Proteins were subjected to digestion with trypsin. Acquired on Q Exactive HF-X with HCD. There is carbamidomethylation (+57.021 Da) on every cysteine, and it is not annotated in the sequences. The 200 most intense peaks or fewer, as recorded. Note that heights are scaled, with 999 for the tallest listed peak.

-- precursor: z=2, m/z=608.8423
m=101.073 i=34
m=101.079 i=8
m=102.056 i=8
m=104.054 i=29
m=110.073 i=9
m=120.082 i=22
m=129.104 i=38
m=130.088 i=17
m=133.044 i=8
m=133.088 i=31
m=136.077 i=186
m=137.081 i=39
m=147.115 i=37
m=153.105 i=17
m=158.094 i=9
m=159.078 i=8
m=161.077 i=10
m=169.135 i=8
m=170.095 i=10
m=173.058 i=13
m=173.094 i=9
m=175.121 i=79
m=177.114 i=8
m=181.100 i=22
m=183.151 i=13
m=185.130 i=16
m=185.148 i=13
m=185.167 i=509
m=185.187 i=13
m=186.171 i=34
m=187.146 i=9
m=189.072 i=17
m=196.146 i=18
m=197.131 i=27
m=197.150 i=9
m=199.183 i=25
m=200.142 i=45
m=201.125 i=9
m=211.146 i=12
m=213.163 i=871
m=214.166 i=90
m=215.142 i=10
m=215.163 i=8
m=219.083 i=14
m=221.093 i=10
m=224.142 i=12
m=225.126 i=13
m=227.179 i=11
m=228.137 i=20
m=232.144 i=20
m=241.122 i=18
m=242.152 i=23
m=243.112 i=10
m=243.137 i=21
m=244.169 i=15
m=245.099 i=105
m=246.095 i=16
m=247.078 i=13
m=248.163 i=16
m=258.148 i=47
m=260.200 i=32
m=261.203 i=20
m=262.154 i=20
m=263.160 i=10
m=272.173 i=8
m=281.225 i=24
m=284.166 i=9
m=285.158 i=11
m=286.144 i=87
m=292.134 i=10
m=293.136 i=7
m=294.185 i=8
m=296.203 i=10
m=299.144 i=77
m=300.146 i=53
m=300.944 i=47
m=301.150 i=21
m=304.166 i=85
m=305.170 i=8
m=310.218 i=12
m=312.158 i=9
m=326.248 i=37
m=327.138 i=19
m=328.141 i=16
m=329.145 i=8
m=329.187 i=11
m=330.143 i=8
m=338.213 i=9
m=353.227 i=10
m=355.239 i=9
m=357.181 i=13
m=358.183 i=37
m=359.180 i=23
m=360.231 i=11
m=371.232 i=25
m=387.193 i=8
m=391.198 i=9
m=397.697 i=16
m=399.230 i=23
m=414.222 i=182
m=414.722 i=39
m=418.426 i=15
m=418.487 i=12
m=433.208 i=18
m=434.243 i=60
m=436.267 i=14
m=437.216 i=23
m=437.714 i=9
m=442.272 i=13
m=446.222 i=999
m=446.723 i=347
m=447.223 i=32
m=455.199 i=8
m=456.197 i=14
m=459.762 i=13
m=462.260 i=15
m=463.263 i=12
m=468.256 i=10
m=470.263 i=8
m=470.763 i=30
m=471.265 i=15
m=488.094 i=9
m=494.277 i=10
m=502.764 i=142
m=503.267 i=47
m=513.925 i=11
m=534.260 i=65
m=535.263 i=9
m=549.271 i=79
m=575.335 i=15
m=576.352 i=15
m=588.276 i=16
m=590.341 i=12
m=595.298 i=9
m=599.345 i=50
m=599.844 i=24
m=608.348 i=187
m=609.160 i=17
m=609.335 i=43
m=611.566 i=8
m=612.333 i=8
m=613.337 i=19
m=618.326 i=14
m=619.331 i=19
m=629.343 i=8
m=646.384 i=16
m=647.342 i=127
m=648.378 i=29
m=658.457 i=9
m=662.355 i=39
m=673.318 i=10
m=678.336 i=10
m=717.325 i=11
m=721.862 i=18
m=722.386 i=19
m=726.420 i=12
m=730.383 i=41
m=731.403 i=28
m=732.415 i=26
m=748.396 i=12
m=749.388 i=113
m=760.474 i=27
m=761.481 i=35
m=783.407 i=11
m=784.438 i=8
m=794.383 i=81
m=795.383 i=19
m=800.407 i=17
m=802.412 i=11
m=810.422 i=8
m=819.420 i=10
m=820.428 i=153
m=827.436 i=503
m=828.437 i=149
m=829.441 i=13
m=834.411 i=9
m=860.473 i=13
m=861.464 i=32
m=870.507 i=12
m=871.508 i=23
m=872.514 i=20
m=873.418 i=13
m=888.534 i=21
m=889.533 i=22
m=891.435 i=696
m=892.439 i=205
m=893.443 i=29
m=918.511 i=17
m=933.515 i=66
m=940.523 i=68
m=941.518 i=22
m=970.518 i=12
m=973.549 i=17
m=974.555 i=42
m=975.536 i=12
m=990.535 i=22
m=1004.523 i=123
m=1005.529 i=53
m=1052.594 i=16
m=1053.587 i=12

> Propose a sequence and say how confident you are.
LVIPM(+15.99)LTEER
Conf.: 0.99

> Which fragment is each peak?
y7++	446.222
b2	213.163
y7	891.435
a2	185.167
y7-CH4SO	827.436
y7++ isotope	446.723
y7 isotope	892.439
y7-CH4SO++	414.222
y7-CH4SO isotope	828.437
y8++	502.764
y5	647.342
y8	1004.523
int(PM(+15.99))	245.099
b2 isotope	214.166
y2	304.166
y6	794.383
y1	175.121
y8-CH4SO	940.523
y4	534.260
y8 isotope	1005.529
y8++ isotope	503.267
y6-CH4SO	730.383
y7-CH4SO++ isotope	414.722
int(IPM(+15.99))	358.183
b3	326.248
a2 isotope	186.171
y7++ 2nd isotope	447.223
y8-CH4SO++	470.763
y7 2nd isotope	893.443
Imm-M	104.054
int(LT-H2O)	197.131
y7-H2O++	437.216
y6 isotope	795.383
y3	433.208
y6++	397.697
int(PM(+15.99)LTE)	588.276
y8-CH4SO++ isotope	471.265
y7-CH4SO 2nd isotope	829.441
y7-H2O	873.418
int(IP-CO)	183.151
int(VIP)	310.218
int(IP)	211.146
int(PM(+15.99)LTEE)	717.325
int(LT)	215.142
y1-NH3	158.094
y7-H2O++ isotope	437.714
y4 isotope	535.263
int(LT-CO)	187.146
Imm-E	102.056
y2 isotope	305.170

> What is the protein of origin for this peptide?
Ribosome-recycling factor (frr, A0A2R8A0F8, Carnobacterium divergens), residues 100 to 109 (shared; other genes: 1).

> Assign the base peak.
The peak at m/z 446.222 belongs to y7++, i.e. the last 7 residues (PMLTEER), charge 2+.

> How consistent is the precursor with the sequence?
m/z (calc) = 608.8339; error = +13.7 ppm.

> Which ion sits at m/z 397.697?
What appears at m/z 397.697 is y6++, namely the last 6 residues (MLTEER), charge 2+.